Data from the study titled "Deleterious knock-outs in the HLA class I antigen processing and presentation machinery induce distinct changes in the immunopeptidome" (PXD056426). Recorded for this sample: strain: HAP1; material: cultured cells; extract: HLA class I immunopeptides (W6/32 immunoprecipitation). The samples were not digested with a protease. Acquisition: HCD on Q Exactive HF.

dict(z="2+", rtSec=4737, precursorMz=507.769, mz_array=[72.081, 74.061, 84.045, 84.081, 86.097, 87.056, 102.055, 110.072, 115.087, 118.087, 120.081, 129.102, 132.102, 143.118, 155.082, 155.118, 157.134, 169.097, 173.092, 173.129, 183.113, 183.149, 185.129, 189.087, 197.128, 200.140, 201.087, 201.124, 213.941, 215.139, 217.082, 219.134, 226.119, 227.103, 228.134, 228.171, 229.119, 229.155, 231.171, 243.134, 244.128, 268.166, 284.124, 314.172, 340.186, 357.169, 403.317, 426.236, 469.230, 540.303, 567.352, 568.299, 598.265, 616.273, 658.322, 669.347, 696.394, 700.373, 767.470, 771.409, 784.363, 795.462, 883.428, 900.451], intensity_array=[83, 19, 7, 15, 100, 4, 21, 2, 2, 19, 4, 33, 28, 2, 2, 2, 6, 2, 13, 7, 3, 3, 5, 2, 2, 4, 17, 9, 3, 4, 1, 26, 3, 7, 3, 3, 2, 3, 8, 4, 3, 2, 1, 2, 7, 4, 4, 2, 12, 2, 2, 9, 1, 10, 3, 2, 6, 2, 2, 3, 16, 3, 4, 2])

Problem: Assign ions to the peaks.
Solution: 72.081 Imm-V, 84.045 Imm-E-H2O, 84.081 Imm-K-NH3, 86.097 Imm-L/I, 102.055 Imm-E, 132.102 y1, 169.097 int. PA, 231.171 y2, 268.166 int. PAV, 284.124 int. DPA, 357.169 b6²⁺, 598.265 b5-H2O, 616.273 b5, 700.373 y6, 784.363 b7, 883.428 b8

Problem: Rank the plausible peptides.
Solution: KEGWDPAVL (0.98)

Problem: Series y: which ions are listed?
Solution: y1, y2 and y6.

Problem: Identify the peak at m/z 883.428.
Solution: The m/z 883.428 peak is b8, meaning the first 8 residues (KEGWDPAV), charge 1+.